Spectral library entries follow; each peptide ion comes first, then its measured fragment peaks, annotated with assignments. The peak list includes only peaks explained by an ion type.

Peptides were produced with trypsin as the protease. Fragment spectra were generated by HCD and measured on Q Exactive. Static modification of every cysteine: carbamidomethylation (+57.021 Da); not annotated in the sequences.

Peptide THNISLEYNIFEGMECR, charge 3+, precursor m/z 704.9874
102.055 | 19 <Imm-E>
104.053 | 30 <Imm-M>
110.072 | 18 <Imm-H>
120.081 | 75 <Imm-F>
136.076 | 89 <Imm-Y>
175.120 | 22 <y1>
239.114 | 22 <b2>
335.150 | 25 <y2>
464.200 | 15 <y3>
466.244 | 18 <b4>
652.255 | 84 <y5>
781.295 | 66 <y6>
795.402 | 48 <b7>
928.365 | 100 <y7>
958.464 | 22 <b8>
1041.456 | 17 <y8>
1055.495 | 15 <b9-NH3>
1072.508 | 42 <b9>
Confidence in the match: 0.99